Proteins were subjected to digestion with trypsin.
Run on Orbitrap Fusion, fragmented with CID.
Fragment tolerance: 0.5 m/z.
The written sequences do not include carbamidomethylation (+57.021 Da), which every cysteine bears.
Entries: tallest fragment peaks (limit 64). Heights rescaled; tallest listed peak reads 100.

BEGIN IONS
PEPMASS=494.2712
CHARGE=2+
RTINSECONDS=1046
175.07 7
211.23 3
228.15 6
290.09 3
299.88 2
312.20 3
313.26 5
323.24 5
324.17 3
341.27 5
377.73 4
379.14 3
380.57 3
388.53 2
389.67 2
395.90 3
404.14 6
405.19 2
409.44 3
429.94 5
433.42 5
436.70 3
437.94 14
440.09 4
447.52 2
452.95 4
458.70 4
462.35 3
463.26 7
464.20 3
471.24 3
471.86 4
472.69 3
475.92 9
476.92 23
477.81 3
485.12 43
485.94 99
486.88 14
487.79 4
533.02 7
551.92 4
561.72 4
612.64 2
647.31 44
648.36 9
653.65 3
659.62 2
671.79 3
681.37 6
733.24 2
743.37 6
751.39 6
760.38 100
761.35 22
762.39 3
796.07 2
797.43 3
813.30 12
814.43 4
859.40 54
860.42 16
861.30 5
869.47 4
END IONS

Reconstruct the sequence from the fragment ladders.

The neutral mass is 986.528 Da for the 2+ precursor at m/z 494.2712.

In the y series, reading runs from the C-terminus and begins at water plus a proton (19.018):
y1 175.07: +156.05 = R
y2 290.09: +115.02 = D
y3 404.14: +114.05 = N
y5 647.31: +243.17 = a mass that would fit D + K/Q, or E + N, or G + W, or R + S
y6 760.38: +113.07 = L/I
y7 859.40: +99.02 = V
From: last y ion; to: whole peptide (MH+); difference: 128.14 = K/Q

b-ion ladder, read starting at the N-terminus, from a single proton (1.007):
b2 228.15: +227.14 = a mass that would fit A + R, or K/Q + V, or L/I + N
b3 341.27: +113.12 = L/I
b? 813.30: +472.03 = an unresolved gap
MH+ - H2O - last b ion: 156.22 = R

Reading, N- to C-terminus: (K/Q)VL[243.17 Da]NDR (unresolved stretches are given as masses). Mass does not tell L from I, so L stands for either.

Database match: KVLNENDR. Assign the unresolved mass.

243.17 = NE (calculated 243.086)
The peptide's calculated mass is 986.515 Da.

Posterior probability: 0.99
Marked peaks:
  175.07 y1
  228.15 b2
  290.09 y2
  313.26 a3
  323.24 b3-H2O
  341.27 b3
  404.14 y3
  485.12 precursor-H2O²⁺
  647.31 y5
  648.36 y5 iso1
  681.37 b6-NH3
  760.38 y6
  761.35 y6 iso1
  813.30 b7
  814.43 b7 iso1
  859.40 y7
  860.42 y7 iso1